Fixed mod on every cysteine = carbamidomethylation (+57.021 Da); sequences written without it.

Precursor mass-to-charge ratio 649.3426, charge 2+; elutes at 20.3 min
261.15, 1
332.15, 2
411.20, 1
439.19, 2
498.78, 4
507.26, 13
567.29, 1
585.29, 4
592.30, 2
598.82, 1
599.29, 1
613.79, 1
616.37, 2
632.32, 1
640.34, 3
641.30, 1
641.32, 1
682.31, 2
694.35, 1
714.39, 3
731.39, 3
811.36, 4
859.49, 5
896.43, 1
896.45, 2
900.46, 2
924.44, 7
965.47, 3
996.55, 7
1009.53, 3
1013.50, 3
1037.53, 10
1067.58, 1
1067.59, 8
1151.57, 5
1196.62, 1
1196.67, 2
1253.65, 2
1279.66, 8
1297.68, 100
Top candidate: TEAHKDELINK
Assignment confidence: very strong, 99%
Mods: none; Formula: C55H92N16O20; Monoisotopic mass: 1296.6674 Da; Error: +2.5 ppm; Share of listed intensity explained: 76%; Cleavages seen: 10 of 10; Measured neutral mass: 1296.671 Da; Termini: one end was not made by the enzyme; Order not fixed by the main ion series: none
Interpreted peaks: {"y2": 261.15, "y5": 616.37, "y6": 731.39, "y7": 859.49, "y8": 996.55, "y8^2": 498.78, "y9": 1067.59, "y10": 1196.62, "y10^2": 598.82, "b4": 439.19, "b5": 567.29, "b6": 682.31, "b7": 811.36, "b8": 924.44, "b9": 1037.53, "b10": 1151.57, "a4": 411.20, "a8": 896.45, "a9": 1009.53, "precursor-H2O^2": 640.34, "precursor": 1297.68}

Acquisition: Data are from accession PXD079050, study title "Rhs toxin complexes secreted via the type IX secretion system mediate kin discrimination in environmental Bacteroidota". The specimen is from Chryseobacterium nematophagum. Sample conditions: material: culture supernatant (secreted proteins); time: overnight culture; extract: TCA precipitation. Proteins were digested with trypsin. Note that the instrument was timsTOF HT.